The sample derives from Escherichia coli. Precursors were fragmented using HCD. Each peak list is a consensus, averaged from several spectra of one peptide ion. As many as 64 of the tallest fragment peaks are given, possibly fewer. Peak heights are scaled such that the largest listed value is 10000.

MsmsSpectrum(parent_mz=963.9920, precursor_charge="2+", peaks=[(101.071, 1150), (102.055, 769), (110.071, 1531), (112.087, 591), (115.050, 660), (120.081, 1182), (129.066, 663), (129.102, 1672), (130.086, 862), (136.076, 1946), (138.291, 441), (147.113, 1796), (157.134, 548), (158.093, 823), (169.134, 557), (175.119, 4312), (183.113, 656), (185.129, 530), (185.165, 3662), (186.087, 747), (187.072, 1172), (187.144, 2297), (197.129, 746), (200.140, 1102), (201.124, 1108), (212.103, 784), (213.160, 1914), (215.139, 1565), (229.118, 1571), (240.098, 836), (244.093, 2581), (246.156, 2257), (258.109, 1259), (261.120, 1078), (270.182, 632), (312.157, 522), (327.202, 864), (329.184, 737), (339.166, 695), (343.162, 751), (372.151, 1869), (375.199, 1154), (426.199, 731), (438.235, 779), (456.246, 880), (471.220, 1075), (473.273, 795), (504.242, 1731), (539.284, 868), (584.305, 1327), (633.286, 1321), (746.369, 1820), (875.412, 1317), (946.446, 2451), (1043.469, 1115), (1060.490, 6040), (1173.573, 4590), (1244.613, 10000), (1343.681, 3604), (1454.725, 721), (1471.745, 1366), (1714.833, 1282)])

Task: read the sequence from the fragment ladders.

Since the precursor at m/z 963.9920 has charge 2+, its neutral mass is 1925.969 Da.

Series: y; read from: C-terminus; start: water plus a proton (19.018):
y1 175.119: +156.101 = R
y2 246.156: +71.037 = A
y3 375.199: +129.043 = E
y4 504.242: +129.043 = E
y5 633.286: +129.044 = E
y6 746.369: +113.083 = L/I
y7 875.412: +129.043 = E
y8 946.446: +71.034 = A
y9 1060.490: +114.044 = N
y10 1173.573: +113.083 = L/I
y11 1244.613: +71.040 = A
y12 1343.681: +99.068 = V
y13 1471.745: +128.064 = Q
y 1714.833: +243.088 = a mass that would fit D + Q, or E + N, or G + W
Interval from the last y ion to the full peptide (MH+): 212.14 = a mass that would fit L/I + V

b ions, from the N-terminus, starting at a proton (1.007):
b2 213.160: +212.153 = a mass that would fit L/I + V
b3 270.182: +57.022 = G
b4 327.202: +57.020 = G
b5 456.246: +129.044 = E
b6 584.305: +128.059 = Q

Together the steps give [gap 212.153]GGEQVALNAELEEEAR, with each open stretch written as its mass. Each L may be isoleucine.

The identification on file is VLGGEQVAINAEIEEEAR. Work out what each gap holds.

VL weighs 212.152, for the gap of 212.153.
Its calculated mass is 1925.969 Da, and the precursor gives 1925.969.

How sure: firm
Fragment annotation:
imm Q 101.071
imm E 102.055
imm R-NH3 112.087
internal-GG 115.050
internal-AI-CO 157.134
y1-NH3 158.093
y1 175.119
internal-AI 185.129
a2 185.165
internal-NA 186.087
internal-GE 187.072
b2 213.160
internal-EQ-H2O 240.098
internal-GGE 244.093
y2 246.156
internal-EQ 258.109
b3 270.182
b4 327.202
internal-GGEQ 372.151
y3 375.199
b5-H2O 438.235
b5 456.246
y4 504.242
b6 584.305
y5 633.286
y6 746.369
y7 875.412
y8 946.446
y9-NH3 1043.469
y9 1060.490
y10 1173.573
y11 1244.613
y12 1343.681
y13-NH3 1454.725
y13 1471.745
y16 1714.833